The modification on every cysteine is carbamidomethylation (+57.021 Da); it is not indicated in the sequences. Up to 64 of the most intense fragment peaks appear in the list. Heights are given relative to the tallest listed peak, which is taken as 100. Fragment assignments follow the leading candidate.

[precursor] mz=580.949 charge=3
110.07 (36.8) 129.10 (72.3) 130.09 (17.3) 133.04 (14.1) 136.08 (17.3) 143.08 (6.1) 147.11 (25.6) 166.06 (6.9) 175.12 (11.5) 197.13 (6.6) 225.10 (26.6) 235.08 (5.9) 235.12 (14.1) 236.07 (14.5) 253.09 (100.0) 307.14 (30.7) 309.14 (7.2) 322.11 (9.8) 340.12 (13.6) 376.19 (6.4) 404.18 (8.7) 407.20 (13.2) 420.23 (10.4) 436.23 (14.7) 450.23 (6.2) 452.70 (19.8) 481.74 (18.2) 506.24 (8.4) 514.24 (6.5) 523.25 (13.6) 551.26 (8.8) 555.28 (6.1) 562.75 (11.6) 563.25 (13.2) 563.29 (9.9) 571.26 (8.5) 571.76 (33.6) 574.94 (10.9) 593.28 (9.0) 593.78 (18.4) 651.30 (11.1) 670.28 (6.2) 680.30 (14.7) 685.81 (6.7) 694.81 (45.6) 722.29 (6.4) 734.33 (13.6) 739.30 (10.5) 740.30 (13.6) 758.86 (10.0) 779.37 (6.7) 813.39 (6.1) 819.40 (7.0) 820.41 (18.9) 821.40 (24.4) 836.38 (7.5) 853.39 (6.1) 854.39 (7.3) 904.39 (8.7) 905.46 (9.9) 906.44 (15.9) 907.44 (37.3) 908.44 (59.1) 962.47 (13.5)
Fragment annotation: 175.12 -> y1, 436.23 -> y4, 551.26 -> y5, 680.30 -> y6, 962.47 -> y9, 481.74 -> y9(2+), 593.78 -> y11(2+), 651.30 -> y12(2+), 694.81 -> y13(2+), 758.86 -> y14(2+), 506.24 -> y14(3+), 555.28 -> b5, 779.37 -> b7, 836.38 -> b8, 685.81 -> y13-H2O(2+), 197.13 -> a2, 574.94 -> precursor-H2O(3+), 110.07 -> imm(H)
Suggested sequence: (pyro)-QLKSDSHGPKEDGGFR
Posterior probability: 0.99
Modifications: cyclisation to pyroglutamate on the N-terminus; Monoisotopic mass: 1739.8227 Da; Cleavages seen: 10 of 15; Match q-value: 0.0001; Taxon: Homo sapiens; Order not shown by the fragments: Q1-L2, S6-H7, P9-K10, G13-F15
Likely interfering peptide: DHSGGIGDICK, 2+, precursor 579.76. Ions: 147.11 -> y1, 253.09 -> b2, 307.14 -> y2, 340.12 -> b3, 420.23 -> y3, 739.30 -> b8, 819.40 -> y8, 906.44 -> y9

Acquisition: The sample material stems from Homo sapiens. Sample conditions: material: right atrium biopsy; clinical group: mitral valve regurgitation; fraction: 3. Proteins were cut into peptides with trypsin. Acquired on Q Exactive with HCD.